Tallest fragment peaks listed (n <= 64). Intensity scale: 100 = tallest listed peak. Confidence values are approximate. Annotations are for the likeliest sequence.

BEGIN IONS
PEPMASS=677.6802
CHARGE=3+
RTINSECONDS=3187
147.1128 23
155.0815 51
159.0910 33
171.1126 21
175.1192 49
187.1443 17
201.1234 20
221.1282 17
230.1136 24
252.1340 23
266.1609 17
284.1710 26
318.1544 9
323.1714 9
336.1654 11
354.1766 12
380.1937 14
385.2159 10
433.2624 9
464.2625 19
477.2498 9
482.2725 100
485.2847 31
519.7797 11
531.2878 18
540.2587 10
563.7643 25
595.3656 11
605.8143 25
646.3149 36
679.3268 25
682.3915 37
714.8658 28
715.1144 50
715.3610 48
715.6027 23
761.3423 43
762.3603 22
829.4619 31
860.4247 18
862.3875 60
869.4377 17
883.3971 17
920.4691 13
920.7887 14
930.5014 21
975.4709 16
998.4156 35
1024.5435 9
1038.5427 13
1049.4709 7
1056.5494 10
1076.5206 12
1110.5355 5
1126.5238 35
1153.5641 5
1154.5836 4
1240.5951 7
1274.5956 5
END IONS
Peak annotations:
  862.3875 y7
  175.1192 y1
  761.3423 y6
  646.3149 y5
  171.1126 b2
  531.2878 y4
  975.4709 y8
  1038.5427 b10-H2O
  1076.5206 y9
  519.7797 b10-H2O^2
  1056.5494 b10
  385.2159 y3-NH3
Likeliest peptide: LGIEKTDPTTLTDDEINR, probable
Modifications: none; Backbone bonds with an ion: 8 of 17; Protein match: C-1-tetrahydrofolate synthase, cytoplasmic (Mthfd1, Q922D8); Taxon: Mus musculus

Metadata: In terms of species, the sample is from Mus musculus. The digest was prepared with trypsin. Spectra were recorded on Q Exactive HF-X using HCD fragmentation.